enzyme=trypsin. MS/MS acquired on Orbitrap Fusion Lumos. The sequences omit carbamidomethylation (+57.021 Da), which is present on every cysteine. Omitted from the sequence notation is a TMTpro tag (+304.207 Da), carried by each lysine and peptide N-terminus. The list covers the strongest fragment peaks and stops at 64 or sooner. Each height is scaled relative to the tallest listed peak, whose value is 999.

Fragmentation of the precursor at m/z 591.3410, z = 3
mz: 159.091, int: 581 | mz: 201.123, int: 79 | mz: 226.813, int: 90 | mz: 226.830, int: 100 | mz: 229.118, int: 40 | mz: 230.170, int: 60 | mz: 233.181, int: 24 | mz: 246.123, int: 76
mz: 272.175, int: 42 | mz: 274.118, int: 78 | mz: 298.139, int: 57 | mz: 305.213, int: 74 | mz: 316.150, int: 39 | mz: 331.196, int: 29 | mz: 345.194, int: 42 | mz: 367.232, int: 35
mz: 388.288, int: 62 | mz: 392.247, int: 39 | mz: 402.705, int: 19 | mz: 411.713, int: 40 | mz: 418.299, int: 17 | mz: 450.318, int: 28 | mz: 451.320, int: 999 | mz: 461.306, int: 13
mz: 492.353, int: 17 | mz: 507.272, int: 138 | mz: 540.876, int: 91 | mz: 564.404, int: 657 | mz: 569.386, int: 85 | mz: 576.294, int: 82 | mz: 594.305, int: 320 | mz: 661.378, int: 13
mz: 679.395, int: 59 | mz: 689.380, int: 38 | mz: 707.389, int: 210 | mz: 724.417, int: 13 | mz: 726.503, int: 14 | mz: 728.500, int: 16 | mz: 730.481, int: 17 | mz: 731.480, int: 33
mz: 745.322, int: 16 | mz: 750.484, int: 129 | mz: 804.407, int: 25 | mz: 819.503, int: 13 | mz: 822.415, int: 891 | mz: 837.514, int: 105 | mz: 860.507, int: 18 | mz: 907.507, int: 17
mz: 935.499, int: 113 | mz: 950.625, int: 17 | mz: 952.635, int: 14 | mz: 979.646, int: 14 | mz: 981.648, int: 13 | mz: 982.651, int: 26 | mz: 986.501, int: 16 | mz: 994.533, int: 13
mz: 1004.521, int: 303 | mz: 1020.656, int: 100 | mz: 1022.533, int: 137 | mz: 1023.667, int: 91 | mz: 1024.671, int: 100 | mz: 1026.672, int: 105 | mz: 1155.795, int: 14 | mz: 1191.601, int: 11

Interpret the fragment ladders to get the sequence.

The precursor appears at m/z 591.3410 with charge 3+; its neutral mass is 1771.001 Da.

Take water plus a proton (19.018) as the start and read the y series from the C-terminus:
y1 451.320: +432.302 = K(+304.21)
y2 564.404: +113.084 = L/I
y3 750.484: +186.080 = W
y4 837.514: +87.030 = S
Subtract the last y ion from the whole peptide (MH+): 934.49 = residues not identified by this step

b ladder, starting at 1.007 for a proton, read from the N-terminus:
b1 392.247: +391.240 = S with the terminal +304.21
b2 507.272: +115.025 = D
b3 594.305: +87.033 = S
b4 707.389: +113.084 = L/I
b5 822.415: +115.026 = D
b6 935.499: +113.084 = L/I
b7 1022.533: +87.034 = S
From the last b ion to the whole peptide (MH+ - H2O): 731.46 = residues not identified by this step

Peptide: SDSLDISWLK | calculated mass: 1771.001 Da. These steps cannot tell L from I.

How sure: 0.99
Interpreted peaks: 451.320 = y1, 564.404 = y2, 750.484 = y3, 837.514 = y4, 392.247 = b1, 507.272 = b2, 594.305 = b3, 707.389 = b4, 822.415 = b5, 935.499 = b6, 1022.533 = b7, 367.232 = y3-NH3^2, 819.503 = y4-H2O, 576.294 = b3-H2O, 689.380 = b4-H2O, 804.407 = b5-H2O, 1004.521 = b7-H2O, 679.395 = a4, 907.507 = a6, 994.533 = a7, 201.123 = internal SL, 229.118 = internal LD, 246.123 = internal SW-CO, 274.118 = internal SW, 298.139 = internal DSL-H2O, 316.150 = internal DSL, 159.091 = immonium W, 305.213 = intact tag